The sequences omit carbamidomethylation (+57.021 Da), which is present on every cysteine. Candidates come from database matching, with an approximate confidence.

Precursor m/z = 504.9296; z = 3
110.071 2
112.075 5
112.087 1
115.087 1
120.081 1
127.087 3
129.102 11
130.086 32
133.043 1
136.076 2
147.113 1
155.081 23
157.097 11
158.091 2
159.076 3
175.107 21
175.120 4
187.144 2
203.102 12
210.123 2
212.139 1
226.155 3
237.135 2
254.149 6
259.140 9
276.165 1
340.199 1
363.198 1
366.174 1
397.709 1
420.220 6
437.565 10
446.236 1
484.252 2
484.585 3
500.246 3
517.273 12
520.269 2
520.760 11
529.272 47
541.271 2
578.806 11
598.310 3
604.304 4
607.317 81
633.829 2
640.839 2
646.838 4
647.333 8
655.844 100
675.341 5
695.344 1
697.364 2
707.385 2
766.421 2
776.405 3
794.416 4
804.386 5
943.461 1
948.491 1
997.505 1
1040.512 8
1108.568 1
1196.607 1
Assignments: y1 (175.120), y2 (276.165), y3 (363.198), y4 (420.220), y5 (517.273), y5++ (259.140), y6 (604.304), y7 (675.341), y8 (804.386), y10++ (529.272), y11++ (578.806), y12++ (607.317), y13++ (655.844), y13+++ (437.565), b2 (203.102), y1-NH3 (158.091), y5-NH3 (500.246), y9-NH3 (943.461), y10-NH3 (1040.512), y10-H2O++ (520.269), y10-NH3++ (520.760), y12-NH3 (1196.607), y12-H2O++ (598.310), y13-H2O++ (646.838), y13-NH3++ (647.333), y14-H2O++ (697.364), b9-H2O++ (446.236), a2 (175.107), int PG-CO (127.087), int GV-CO (129.102), int PG (155.081), int GV (157.097), int AS (159.076), int PGV (254.149), int PREAS (541.271), immonium R-NH3 (112.087)
Putative IDs:
#1 TTPGVPREASPGSTR (near certain, 99%)
PTMs: none | Bond coverage: 12 of 14 | Neutral mass: 1511.767 Da

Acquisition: Conditions of this sample: run type: standard. Dissociation method: HCD. These are synthetic peptides, not a digest.